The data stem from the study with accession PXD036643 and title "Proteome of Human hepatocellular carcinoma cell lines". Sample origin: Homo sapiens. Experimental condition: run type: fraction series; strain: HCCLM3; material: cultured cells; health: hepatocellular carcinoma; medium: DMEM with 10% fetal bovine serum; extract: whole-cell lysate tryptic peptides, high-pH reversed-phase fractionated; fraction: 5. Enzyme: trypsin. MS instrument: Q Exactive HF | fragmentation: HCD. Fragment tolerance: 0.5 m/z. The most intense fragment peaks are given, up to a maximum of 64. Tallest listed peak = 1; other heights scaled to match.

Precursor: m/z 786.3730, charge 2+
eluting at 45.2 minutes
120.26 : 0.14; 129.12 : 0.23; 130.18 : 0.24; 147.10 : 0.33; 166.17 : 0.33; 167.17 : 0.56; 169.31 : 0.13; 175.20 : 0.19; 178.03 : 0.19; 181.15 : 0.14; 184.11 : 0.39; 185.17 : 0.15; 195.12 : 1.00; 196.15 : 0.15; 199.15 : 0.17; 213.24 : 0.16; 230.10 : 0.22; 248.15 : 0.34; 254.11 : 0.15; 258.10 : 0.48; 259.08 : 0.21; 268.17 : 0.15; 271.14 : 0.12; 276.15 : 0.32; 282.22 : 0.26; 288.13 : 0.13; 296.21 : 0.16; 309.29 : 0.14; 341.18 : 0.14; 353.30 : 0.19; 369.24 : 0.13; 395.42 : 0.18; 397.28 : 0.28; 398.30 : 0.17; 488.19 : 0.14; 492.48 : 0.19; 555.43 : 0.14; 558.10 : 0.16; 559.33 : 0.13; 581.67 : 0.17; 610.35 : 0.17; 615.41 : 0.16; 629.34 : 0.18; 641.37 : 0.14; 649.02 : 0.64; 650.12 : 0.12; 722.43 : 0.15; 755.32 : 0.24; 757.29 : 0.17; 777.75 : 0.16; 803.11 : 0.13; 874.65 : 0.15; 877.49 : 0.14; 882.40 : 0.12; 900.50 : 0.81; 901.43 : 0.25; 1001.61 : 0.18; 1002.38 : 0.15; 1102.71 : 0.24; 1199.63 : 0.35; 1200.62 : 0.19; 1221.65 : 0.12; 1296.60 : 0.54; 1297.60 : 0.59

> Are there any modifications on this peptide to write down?
Yes. Modification entry: oxidation on M2.

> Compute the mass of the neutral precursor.
Take the m/z, subtract 1.00728, multiply what remains by 2, and you get 1570.731 Da.

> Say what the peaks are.
y1 147.10
y5 629.34
y8 900.50
y9 1001.61
y10 1102.71
y11 1199.63
y12 1296.60
y12²⁺ 649.02
y13²⁺ 722.43
b2 276.15
y1-H2O 129.12
b2-H2O 258.10
y2 or a2 248.15
y8 isotope 901.43
y11 isotope 1200.62

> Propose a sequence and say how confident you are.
{"QM[Oxidation]PPTTPSSSFFTK": "99%"}

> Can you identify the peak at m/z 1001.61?
m/z 1001.61 is identified as y9, representing the last 9 residues (TPSSSFFTK), charge 1+.

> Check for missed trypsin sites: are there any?
None present.

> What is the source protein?
Gamma-interferon-inducible protein 16 (IFI16, Q16666), residues 430 to 443.